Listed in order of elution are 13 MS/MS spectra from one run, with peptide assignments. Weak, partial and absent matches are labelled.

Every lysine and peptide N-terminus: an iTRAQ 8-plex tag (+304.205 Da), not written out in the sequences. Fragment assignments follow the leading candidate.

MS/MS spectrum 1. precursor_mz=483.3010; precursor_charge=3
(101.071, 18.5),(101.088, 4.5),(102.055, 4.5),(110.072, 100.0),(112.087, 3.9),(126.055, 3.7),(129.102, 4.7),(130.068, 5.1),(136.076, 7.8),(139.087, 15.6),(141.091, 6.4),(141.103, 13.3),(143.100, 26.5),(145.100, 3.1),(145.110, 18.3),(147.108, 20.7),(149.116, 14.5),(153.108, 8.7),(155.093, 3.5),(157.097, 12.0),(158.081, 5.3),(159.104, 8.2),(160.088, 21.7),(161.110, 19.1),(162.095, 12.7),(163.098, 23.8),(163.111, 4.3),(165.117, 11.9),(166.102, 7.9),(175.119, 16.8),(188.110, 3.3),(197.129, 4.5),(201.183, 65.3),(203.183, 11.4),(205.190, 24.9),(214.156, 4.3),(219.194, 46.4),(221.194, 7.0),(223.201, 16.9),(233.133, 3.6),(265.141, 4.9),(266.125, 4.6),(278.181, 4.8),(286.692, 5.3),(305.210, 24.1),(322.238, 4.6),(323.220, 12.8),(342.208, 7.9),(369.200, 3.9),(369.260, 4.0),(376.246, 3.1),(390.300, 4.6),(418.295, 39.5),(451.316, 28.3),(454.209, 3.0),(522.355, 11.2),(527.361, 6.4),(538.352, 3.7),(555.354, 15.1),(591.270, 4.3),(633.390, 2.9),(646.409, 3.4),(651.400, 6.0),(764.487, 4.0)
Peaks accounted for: y1 = 451.316, y2 = 522.355, y3 = 651.400, y4 = 764.487, b1 = 418.295, b2 = 555.354, b2++ = 278.181, b3++ = 342.208, y3-H2O = 633.390, a1 = 390.300, a2 = 527.361, immonium Q = 101.071, immonium E = 102.055, immonium H = 110.072, intact tag = 305.210
Peptide matches:
#1 IHQLEAK at M+1 | firm, 98%
PTMs: only the fixed ones
Formula: C51[13C]14H111N17[15N]2O17
Theoretical neutral mass: 1445.8816 Da
Protein match: Asparagine--tRNA ligase, cytoplasmic (A0A3Q1FFD3)
Residues the ladder does not order: none

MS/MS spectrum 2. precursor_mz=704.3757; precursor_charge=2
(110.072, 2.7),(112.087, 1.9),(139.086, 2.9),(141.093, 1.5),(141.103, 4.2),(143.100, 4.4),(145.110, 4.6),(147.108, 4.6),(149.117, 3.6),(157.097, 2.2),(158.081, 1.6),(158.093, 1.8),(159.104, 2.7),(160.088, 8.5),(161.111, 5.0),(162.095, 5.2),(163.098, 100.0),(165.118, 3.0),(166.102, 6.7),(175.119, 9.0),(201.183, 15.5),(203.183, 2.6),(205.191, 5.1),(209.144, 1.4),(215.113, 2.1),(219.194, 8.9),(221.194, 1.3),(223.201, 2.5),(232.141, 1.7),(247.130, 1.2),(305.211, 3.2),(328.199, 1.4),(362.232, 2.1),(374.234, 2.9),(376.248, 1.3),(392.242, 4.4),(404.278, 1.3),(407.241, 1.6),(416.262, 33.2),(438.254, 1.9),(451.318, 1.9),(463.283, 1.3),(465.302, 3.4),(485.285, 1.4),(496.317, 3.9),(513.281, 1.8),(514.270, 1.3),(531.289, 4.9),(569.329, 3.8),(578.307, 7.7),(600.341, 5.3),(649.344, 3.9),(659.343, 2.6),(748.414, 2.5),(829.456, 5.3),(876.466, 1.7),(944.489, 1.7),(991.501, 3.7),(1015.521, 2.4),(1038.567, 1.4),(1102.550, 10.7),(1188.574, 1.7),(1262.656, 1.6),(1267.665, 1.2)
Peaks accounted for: y1 = 175.119, y2 = 232.141, y4 = 416.262, y5 = 531.289, y7 = 659.343, y9 = 829.456, y10 = 944.489, y11 = 1015.521, b1 = 392.242, b2 = 463.283, b3 = 578.307, b4 = 649.344, b5 = 748.414, b7 = 876.466, b8 = 991.501, y1-NH3 = 158.093, y2-NH3 = 215.113, y3-NH3 = 328.199, y5-H2O = 513.281, y5-NH3 = 514.270, immonium R-NH3 = 112.087, intact tag = 305.211
Peptide matches:
#1 SADAVGADALGR at M+1 | good, 90%
PTMs: only the fixed ones
Formula: C51[13C]7H99N18[15N]O21
Theoretical neutral mass: 1405.7468 Da
Protein match: Hemoglobin, alpha embryonic 5 (A0A3Q1EWQ7)
Residues the ladder does not order: G6-A7, A9-L10

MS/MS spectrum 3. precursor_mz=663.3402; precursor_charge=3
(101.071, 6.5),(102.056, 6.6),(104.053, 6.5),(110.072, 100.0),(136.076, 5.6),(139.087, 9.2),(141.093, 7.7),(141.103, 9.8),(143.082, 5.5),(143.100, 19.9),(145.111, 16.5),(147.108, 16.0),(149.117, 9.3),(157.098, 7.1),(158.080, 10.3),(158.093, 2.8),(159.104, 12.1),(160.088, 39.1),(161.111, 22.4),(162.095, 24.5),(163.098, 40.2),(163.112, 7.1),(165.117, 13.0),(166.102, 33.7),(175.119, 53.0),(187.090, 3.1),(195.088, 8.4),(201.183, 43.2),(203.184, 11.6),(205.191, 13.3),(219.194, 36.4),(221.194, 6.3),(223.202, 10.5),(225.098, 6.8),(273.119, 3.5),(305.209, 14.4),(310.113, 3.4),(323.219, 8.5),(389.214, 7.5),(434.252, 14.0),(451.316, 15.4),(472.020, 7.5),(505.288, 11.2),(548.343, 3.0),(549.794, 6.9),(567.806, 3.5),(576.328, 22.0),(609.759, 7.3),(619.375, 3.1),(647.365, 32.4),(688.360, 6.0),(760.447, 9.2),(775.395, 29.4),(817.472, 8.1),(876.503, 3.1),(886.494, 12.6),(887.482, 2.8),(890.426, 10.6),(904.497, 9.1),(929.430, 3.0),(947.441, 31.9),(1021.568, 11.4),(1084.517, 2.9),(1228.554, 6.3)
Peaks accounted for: y1 = 175.119, y3 = 389.214, y6 = 688.360, y7 = 775.395, y8 = 890.426, y9 = 947.441, y12 = 1228.554, b1 = 434.252, b2 = 505.288, b3 = 576.328, b4 = 647.365, b5 = 760.447, b6 = 817.472, b7 = 904.497, b9++ = 549.794, y1-NH3 = 158.093, y2-NH3 = 273.119, y9-H2O = 929.430, b7-H2O = 886.494, a7 = 876.503, internal AA = 143.082, internal HG = 195.088, internal SH = 225.098, internal HGN(deam) = 310.113, immonium E = 102.056, immonium H = 110.072
Peptide matches:
#1 EAAALGSHGN(deam)SAVEVDR | firm, 99%
PTMs: deamidation on N10
Formula: C75[13C]7H134N25[15N]O31
Theoretical neutral mass: 1986.9914 Da
Protein match: V-type proton ATPase subunit G (A0A3Q1H497)
Residues the ladder does not order: A12-E14, V15-D16

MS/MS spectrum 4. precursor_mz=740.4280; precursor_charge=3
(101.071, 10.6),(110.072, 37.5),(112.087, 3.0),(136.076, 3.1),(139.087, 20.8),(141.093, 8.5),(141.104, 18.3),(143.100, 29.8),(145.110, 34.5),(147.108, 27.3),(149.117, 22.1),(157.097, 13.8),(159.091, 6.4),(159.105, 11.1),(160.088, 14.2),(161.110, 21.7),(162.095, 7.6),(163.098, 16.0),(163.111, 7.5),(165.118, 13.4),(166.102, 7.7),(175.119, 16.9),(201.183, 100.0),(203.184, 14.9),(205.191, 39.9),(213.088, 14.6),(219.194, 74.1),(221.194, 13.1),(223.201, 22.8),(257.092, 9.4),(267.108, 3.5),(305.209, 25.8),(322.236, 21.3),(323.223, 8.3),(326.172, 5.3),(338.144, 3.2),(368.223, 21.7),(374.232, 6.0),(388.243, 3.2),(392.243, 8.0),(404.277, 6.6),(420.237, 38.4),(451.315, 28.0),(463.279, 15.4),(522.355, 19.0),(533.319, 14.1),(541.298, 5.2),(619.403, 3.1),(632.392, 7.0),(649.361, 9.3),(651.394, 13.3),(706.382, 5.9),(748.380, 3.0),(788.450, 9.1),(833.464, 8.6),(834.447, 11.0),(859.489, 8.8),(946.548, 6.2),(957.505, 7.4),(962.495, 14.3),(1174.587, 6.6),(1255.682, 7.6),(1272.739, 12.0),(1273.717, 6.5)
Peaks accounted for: y1 = 451.315, y2 = 522.355, y3 = 619.403, y9 = 1272.739, b1 = 420.237, b2 = 533.319, b3 = 632.392, b5 = 833.464, b6 = 946.548, y9-NH3 = 1255.682, a1 = 392.243, immonium Q = 101.071, immonium R-NH3 = 112.087, intact tag = 305.209
Peptide matches:
#1 DLVSNLPSGQQRPAK at M+1 | fair, 80%
#2 DLVSNLPSGQ(deam)QRPAK | speculative, 10%
#3 DLVSNLPSGQQ(deam)RPAK | speculative, 10%
The 1 Da shift has two readings: isotope or deamidation.

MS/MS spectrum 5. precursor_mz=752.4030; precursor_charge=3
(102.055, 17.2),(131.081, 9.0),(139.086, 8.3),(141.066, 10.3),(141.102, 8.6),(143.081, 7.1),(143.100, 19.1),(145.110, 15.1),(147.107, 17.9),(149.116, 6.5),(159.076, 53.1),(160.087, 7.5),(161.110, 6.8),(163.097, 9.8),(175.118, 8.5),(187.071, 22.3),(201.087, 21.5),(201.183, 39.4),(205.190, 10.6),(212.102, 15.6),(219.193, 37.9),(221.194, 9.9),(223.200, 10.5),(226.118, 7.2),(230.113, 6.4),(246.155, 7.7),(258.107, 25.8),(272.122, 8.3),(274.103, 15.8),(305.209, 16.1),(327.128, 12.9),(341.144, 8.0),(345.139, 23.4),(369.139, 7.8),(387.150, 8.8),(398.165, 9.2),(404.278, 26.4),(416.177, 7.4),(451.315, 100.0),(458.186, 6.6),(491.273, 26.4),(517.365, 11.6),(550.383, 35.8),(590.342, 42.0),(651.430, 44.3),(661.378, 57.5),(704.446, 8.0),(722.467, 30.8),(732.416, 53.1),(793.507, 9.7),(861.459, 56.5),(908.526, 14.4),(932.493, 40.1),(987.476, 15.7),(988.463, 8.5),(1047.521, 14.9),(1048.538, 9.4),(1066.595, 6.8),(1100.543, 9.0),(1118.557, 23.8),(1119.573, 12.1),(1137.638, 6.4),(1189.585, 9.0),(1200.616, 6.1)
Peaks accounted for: y1 = 451.315, y2 = 550.383, y3 = 651.430, y4 = 722.467, y5 = 793.507, y6 = 908.526, y8 = 1066.595, y9 = 1137.638, b2 = 491.273, b3 = 590.342, b4 = 661.378, b5 = 732.416, b6 = 861.459, b7 = 932.493, b8 = 1047.521, b9 = 1118.557, b10 = 1189.585, b9-H2O = 1100.543, internal AS-CO = 131.081, internal AS-H2O = 141.066, internal AA = 143.081, internal AS = 159.076, internal AN(deam) = 187.071, internal AE = 201.087, internal AAS-H2O = 212.102, internal AAS = 230.113, internal AN(deam)A = 258.107, internal AAE = 272.122, internal SAD = 274.103, internal N(deam)AAS = 345.139, internal AEAN(deam) = 387.150, immonium E = 102.055, intact tag = 305.209
Peptide matches:
#1 GEVAAEAN(deam)AASADAATVK | firm, 99%
PTMs: deamidation on N8
Formula: C81[13C]14H159N25[15N]2O35
Theoretical neutral mass: 2254.1902 Da
Protein match: MARCKS-like 1b (A0A3Q1ED37)
Residues the ladder does not order: G1-E2, S11-A12

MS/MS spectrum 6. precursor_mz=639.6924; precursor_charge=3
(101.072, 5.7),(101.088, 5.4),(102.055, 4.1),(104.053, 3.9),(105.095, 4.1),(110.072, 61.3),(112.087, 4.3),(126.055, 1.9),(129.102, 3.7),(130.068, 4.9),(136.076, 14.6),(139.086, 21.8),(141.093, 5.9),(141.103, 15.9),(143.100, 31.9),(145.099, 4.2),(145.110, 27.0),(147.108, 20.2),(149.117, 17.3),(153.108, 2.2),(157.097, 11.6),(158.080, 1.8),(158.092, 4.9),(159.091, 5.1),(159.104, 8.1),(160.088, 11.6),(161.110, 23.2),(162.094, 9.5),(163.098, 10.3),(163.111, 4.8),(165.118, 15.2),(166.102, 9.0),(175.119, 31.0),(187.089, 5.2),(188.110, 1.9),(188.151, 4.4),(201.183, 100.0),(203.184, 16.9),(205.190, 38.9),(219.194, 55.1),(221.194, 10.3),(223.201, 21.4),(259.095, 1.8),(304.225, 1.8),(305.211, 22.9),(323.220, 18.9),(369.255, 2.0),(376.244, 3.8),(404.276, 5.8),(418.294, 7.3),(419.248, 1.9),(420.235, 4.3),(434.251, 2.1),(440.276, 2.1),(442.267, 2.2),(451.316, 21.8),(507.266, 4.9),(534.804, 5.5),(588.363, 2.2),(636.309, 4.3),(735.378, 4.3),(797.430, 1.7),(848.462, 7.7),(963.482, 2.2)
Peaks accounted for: y1 = 175.119, y4 = 507.266, y5 = 636.309, y6 = 735.378, y7 = 848.462, y8 = 963.482, b4++ = 534.804, y1-NH3 = 158.092, immonium E = 102.055, immonium R-NH3 = 112.087, intact tag = 305.211
Peptide matches:
#1 TKDDIVEFANR at M+1 | good, 85%
#2 something unlisted | speculative, 15%
PTMs: only the fixed ones
Formula: C70[13C]14H138N22[15N]2O26
Theoretical neutral mass: 1915.0624 Da
Protein match: protein disulfide-isomerase (A0A3Q1E9F7)
Residues the ladder does not order: T1-D3, F8-N10

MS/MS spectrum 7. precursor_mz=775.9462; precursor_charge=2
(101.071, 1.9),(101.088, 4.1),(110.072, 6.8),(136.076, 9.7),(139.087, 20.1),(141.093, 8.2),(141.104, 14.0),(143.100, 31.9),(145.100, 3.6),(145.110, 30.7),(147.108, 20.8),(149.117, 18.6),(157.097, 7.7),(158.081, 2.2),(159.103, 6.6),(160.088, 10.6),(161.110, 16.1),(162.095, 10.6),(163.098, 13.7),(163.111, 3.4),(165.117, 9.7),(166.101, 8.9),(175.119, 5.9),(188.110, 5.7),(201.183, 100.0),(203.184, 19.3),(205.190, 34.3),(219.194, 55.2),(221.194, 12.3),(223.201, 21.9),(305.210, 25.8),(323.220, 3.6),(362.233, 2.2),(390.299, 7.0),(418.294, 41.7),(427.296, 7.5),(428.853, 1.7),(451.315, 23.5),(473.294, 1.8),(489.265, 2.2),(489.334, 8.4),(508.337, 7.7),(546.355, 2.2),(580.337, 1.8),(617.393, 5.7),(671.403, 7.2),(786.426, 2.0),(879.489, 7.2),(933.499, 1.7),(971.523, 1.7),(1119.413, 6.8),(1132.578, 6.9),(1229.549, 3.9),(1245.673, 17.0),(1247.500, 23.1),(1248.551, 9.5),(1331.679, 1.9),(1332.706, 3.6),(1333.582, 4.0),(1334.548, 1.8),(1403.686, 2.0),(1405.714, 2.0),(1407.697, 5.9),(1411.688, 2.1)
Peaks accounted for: y1 = 451.315, y2 = 508.337, y3 = 671.403, y4 = 786.426, y5 = 933.499, y7 = 1132.578, b1 = 418.294, b2 = 489.334, b3 = 617.393, b5 = 879.489, a1 = 390.299, immonium Q = 101.071, immonium Y = 136.076, intact tag = 305.210
Peptide matches:
#1 LAQFDYGK at M+1 | firm, 99%
PTMs: only the fixed ones
Formula: C58[13C]14H112N16[15N]2O19
Theoretical neutral mass: 1548.8762 Da
Protein match: ATPase family AAA domain containing 3A (A0A3Q1EZD8)
Residues the ladder does not order: none

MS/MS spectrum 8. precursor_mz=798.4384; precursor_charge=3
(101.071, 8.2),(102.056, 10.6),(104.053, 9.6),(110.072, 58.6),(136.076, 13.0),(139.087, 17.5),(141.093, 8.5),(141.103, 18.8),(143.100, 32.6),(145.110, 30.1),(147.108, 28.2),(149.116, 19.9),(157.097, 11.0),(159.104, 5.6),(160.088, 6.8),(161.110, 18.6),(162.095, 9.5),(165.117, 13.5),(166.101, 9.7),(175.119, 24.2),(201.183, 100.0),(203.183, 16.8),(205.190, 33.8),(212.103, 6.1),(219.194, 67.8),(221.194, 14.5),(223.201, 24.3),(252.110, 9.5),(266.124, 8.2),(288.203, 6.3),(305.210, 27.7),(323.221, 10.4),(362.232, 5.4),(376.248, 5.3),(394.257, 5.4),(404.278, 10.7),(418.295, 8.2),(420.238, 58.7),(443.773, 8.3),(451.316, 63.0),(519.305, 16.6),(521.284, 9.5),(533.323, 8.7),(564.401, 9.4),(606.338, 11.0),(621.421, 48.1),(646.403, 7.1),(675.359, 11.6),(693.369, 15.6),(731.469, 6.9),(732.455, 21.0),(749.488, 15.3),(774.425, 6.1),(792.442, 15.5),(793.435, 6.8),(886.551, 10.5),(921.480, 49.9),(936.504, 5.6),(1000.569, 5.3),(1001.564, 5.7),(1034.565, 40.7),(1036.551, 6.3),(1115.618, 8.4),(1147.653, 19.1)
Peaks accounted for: y1 = 451.316, y2 = 564.401, y3 = 621.421, y4 = 749.488, y5 = 886.551, y5++ = 443.773, y6 = 1001.564, y7 = 1115.618, b1 = 420.238, b2 = 519.305, b3 = 606.338, b4 = 693.369, b5 = 792.442, b6 = 921.480, b7 = 1034.565, b8 = 1147.653, y4-H2O = 731.469, y4-NH3 = 732.455, b4-H2O = 675.359, b5-H2O = 774.425, internal HQ = 266.124, immonium Q = 101.071, immonium E = 102.056, immonium M = 104.053, immonium H = 110.072, intact tag = 305.210
Peptide matches:
#1 DVSSVELLMNN(deam)HQGIK | fair, 75%
#2 DVSSVELLMN(deam)NHQGIK | speculative, 20%
The fragments leave the site open.

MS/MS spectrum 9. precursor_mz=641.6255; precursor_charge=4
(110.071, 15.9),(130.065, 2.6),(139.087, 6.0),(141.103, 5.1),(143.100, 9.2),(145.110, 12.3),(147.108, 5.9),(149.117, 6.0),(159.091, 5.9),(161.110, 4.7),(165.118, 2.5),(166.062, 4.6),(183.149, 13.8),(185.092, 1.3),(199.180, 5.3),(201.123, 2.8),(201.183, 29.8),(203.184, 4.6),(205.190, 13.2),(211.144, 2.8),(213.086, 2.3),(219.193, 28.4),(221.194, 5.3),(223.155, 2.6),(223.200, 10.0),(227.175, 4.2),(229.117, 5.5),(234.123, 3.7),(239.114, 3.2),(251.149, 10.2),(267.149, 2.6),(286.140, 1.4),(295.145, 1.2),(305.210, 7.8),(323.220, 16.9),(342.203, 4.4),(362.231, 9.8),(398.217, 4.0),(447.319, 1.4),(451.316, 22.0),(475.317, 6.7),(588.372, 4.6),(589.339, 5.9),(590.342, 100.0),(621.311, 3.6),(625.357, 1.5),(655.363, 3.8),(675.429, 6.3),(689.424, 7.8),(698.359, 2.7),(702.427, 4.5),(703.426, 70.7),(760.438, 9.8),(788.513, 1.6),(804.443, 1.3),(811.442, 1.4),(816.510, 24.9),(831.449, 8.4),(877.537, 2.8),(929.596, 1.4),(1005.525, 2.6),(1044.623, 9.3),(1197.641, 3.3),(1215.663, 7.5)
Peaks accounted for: y1 = 451.316, y8++ = 588.372, y11++ = 760.438, b2 = 475.317, b3 = 590.342, b4 = 703.426, b5 = 816.510, b6 = 929.596, b7 = 1044.623, a2 = 447.319, a4 = 675.429, a5 = 788.513, internal LL-CO = 199.180, internal DL-CO = 201.123, internal LL = 227.175, internal DL = 229.117, internal LGN(deam) = 286.140, internal DLL = 342.203, intact tag = 305.210
Peptide matches:
#1 AVDLLLDSEQIVQVLGN(deam)K | tentative, 55%
#2 AVDLLLDSEQIVQ(deam)VLGNK | speculative, 15%
#3 AVDLLLDSEQ(deam)IVQVLGNK | speculative, 10%
#4 AVDLLLDSEQIVQVLGNK at M+1 | speculative, 5%
#5 something unlisted | speculative, 15%
The 1 Da shift has two readings: isotope or deamidation.
Protein match: Peroxiredoxin-5 (A0A3Q1F747)

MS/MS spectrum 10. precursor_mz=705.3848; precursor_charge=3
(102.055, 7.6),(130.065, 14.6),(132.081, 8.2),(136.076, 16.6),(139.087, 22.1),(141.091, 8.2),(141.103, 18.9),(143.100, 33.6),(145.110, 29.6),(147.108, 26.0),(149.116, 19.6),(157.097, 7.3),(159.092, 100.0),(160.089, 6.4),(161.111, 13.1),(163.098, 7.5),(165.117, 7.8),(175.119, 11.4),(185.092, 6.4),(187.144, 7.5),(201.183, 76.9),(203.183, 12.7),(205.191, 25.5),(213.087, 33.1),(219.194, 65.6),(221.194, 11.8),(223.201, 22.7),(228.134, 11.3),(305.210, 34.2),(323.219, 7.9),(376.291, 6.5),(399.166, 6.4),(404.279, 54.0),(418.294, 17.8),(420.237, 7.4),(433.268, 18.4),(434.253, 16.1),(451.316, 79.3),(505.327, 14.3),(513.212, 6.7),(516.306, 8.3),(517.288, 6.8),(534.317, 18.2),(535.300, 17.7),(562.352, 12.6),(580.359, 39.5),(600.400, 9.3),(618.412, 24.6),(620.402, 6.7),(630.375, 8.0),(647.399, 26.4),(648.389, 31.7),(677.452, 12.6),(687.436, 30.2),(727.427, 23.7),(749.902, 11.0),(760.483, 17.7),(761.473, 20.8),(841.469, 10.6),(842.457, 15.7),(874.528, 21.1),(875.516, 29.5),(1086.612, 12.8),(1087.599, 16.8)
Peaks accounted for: y1 = 451.316, y2 = 580.359, y3 = 727.427, y4 = 842.457, b1 = 433.268, b2 = 534.317, b3 = 647.399, b4 = 760.483, b5 = 874.528, b7 = 1086.612, y2-H2O = 562.352, b2-H2O = 516.306, b2-NH3 = 517.288, b3-NH3 = 630.375, internal PDW = 399.166, immonium E = 102.055, immonium W = 159.092, intact tag = 305.210
Peptide matches:
#1 QTIINPDWN(deam)FEK | speculative, 35%
#2 QTIIN(deam)PDWNFEK | speculative, 35%
#3 QTIINPDWNFEK at M+1 | speculative, 20%

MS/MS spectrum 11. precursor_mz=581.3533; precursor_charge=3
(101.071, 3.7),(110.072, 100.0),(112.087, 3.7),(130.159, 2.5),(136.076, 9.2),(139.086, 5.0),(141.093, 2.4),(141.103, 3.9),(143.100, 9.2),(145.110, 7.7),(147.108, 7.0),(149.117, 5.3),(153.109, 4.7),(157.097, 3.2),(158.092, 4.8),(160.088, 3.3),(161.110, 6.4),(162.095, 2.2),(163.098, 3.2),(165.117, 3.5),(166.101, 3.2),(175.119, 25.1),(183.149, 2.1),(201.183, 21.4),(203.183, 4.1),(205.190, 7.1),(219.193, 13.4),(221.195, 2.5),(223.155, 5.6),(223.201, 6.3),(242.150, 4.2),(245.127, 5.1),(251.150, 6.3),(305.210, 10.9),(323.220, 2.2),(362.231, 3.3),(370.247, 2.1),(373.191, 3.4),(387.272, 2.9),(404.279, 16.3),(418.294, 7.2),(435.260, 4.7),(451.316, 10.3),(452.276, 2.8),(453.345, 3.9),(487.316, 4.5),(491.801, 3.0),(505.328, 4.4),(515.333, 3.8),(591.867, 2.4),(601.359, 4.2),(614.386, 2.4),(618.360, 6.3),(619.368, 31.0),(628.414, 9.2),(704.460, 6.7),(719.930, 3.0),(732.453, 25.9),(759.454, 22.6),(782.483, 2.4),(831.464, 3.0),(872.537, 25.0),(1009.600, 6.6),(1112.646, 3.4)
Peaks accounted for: y1 = 451.316, y2 = 614.386, y5++ = 435.260, y6++ = 491.801, b1 = 362.231, b7-H2O = 1009.600, immonium R-NH3 = 112.087, immonium Y = 136.076
Peptide matches:
#1 GLQ(deam)RIGPTYK | speculative, 15%
#2 GLQRIGPTYK at M+1 | speculative, 15%
#3 something unlisted | fair, 70%
The 1 Da shift has two readings: isotope or deamidation.

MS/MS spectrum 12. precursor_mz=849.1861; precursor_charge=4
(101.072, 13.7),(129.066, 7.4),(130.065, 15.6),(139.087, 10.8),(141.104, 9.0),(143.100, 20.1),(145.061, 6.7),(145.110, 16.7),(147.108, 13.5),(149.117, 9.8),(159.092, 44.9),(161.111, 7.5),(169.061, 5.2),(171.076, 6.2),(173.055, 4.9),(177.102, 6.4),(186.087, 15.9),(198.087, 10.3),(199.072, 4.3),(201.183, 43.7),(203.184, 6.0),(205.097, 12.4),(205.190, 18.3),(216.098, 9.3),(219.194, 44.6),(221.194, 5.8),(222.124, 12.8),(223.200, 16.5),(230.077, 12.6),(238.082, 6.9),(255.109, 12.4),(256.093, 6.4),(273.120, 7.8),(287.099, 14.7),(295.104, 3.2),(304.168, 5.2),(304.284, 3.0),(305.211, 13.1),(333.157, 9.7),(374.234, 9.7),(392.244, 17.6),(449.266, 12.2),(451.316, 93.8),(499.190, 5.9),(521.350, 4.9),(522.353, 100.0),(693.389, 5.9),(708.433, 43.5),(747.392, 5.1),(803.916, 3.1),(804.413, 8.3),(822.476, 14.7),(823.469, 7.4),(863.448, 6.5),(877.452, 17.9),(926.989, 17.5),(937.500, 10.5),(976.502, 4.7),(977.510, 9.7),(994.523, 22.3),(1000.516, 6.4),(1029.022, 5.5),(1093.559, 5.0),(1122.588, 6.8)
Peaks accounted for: y1 = 451.316, y2 = 522.353, y3 = 708.433, y4 = 822.476, y5 = 937.500, y6 = 994.523, y8 = 1122.588, b1 = 392.244, b2 = 449.266, b4 = 693.389, b12++ = 803.916, b13++ = 877.452, b14++ = 926.989, b15++ = 1000.516, b16++ = 1029.022, internal GA = 129.066, internal SG = 145.061, internal GN(deam) = 173.055, internal FG-CO = 177.102, internal GQ = 186.087, internal QS-H2O = 198.087, internal FG = 205.097, internal QS = 216.098, internal DN = 230.077, internal GQS-H2O = 255.109, internal GQS = 273.120, internal GN(deam)N = 287.099, internal FGQ = 333.157, immonium Q = 101.072, immonium W = 159.092, intact tag = 305.211
Peptide matches:
#1 SGPFGQVFRPDNFVFGQSGAGN(deam)NWAK | fair, 70%
#2 SGPFGQVFRPDNFVFGQSGAGNN(deam)WAK | speculative, 30%
The fragments leave the site open.

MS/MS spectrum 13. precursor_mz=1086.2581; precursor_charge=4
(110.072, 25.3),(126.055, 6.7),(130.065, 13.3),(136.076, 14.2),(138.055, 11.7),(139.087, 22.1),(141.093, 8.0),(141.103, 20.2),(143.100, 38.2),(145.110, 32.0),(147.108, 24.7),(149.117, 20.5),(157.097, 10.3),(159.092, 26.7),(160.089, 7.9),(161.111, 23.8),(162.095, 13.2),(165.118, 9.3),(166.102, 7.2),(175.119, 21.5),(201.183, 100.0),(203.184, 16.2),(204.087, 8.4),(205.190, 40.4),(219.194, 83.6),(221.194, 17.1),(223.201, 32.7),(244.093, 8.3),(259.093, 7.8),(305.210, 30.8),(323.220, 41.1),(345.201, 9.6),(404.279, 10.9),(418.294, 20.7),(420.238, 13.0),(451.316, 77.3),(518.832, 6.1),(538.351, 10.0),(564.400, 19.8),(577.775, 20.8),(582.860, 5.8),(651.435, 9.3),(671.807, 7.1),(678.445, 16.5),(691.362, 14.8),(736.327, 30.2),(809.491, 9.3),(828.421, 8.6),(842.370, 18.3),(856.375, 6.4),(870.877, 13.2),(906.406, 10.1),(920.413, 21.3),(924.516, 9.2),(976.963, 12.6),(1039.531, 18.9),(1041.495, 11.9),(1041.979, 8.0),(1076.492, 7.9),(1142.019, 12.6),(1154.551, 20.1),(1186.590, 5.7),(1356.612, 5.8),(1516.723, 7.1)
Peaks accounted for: y1 = 451.316, y2 = 564.400, y3 = 678.445, y4 = 809.491, y5 = 924.516, y7 = 1186.590, y10 = 1516.723, b1 = 420.238, b3 = 691.362, b4 = 828.421, b7 = 1039.531, b8 = 1154.551, b8++ = 577.775, b10++ = 671.807, b11++ = 736.327, b13++ = 842.370, b14++ = 870.877, b15++ = 920.413, b16++ = 976.963, b17++ = 1041.495, b19++ = 1142.019, b22++ = 1356.612, b18-NH3++ = 1076.492, immonium H = 110.072, immonium W = 159.092, intact tag = 305.210
Peptide matches:
#1 DRDHGGPDGMEPDGVIESNWNEITDNFDDMNLK at M+1 | good, 95%
PTMs: only the fixed ones
Formula: C169[13C]14H278N50[15N]2O66S2
Theoretical neutral mass: 4339.9848 Da
Protein match: RNA helicase (A0A3Q1GPB1)
Residues the ladder does not order: R2-D3, G5-P7, G9-M10, P12-D13, S18-N19, W20-E22, T24-N26, F27-D28

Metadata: Sample: Acanthochromis polyacanthus. The sample: material: whole brain; time: juvenile, 5 weeks old; extract: protein, tryptic peptides, SCX fractionated; mixed channels: control and elevated CO2 (short-term, long-term, inter-generational) for sensitive and tolerant parental phenotypes. Protease for the digest: trypsin. Mass spectrometer: Q Exactive HF.